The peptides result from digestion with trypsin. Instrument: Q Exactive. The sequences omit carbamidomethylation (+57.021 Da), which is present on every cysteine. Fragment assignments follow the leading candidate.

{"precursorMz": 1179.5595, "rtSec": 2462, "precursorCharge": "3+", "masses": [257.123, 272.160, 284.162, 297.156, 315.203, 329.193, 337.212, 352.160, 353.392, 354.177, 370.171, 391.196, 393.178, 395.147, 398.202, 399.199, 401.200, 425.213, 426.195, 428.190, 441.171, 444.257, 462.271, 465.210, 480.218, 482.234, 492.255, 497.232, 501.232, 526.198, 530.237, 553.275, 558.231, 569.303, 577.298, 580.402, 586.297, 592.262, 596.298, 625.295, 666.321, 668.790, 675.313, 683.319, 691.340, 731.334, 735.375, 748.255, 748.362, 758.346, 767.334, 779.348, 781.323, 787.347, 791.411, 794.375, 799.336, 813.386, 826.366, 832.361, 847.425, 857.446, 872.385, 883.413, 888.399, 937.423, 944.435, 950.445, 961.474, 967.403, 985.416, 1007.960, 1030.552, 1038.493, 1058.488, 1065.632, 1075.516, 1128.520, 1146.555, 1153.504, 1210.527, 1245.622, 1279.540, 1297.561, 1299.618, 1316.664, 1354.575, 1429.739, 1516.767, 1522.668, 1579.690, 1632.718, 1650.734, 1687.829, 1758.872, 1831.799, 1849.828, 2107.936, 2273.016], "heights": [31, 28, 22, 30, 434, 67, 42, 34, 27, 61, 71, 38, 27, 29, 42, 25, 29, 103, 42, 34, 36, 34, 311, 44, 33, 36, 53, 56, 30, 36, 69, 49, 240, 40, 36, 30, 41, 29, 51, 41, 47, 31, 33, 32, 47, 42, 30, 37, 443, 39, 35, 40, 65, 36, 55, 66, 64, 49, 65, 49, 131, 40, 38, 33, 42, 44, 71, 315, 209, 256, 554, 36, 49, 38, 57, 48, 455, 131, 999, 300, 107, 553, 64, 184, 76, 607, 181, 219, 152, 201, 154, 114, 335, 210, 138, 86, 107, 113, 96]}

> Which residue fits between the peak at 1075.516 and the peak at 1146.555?
The gap equals 71.039 and corresponds to alanine (A), which has a residue mass of 71.037.

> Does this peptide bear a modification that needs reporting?
No.

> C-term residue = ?
K, that is, lysine.

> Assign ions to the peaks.
y3+ +PAK at 315.203, y4+ +F at 462.271, y5+ +D at 577.298, y6+ +N at 691.340, y7+ +G at 748.362, y8+ +V at 847.425, y9+ +N at 961.474, y10+ +N at 1075.516, y11+ +A at 1146.555, y12+ +V at 1245.622, y13+ +A at 1316.664, y14+ +L at 1429.739, y15+ +S at 1516.767, y17+ +GN at 1687.829, y18+ +A at 1758.872, b5+ at 558.231, b8+ +PGS at 799.336, b9+ +W at 985.416, b11+ +PA at 1153.504, b12+ +G at 1210.527, b13+ +S at 1297.561, b14+ +G at 1354.575, b16+ +PA at 1522.668, b17+ +G at 1579.690, b18+ +A at 1650.734, b20+ +QA at 1849.828, b23+ +GNS at 2107.936, y4-H2O+ at 444.257, y7-NH3+ at 731.334, y10-NH3+ at 1058.488, b8-H2O+ at 781.323, b9-H2O+ at 967.403, b13-H2O+ at 1279.540, b14-H2O++ at 668.790, b18-H2O+ at 1632.718, b20-H2O+ at 1831.799, a5+ at 530.237, internal GAQ at 257.123, internal SLA at 272.160, internal PAGA at 297.156, internal PAGSG at 370.171, internal VANN at 399.199, internal PAGAQ at 425.213, internal PGSW at 428.190

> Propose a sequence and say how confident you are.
{"SEGFHPGSWPAGSGPAGAQAGNSLAVANNVGNDFPAK": "99%"}

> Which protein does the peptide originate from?
RRM domain-containing protein (LOC112288940, A0A2K1JW88, Physcomitrium patens), residues 203 to 239.

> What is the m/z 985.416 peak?
Identity of m/z 985.416: b9+ - the first 9 residues (SEGFHPGSW), charge 1+.

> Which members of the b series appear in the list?
b5, b8, b9, b11, b12, b13, b14, b16, b17, b18, b20 and b23.

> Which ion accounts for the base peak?
m/z 1146.555 is identified as y11+, representing the last 11 residues (ANNVGNDFPAK), charge 1+.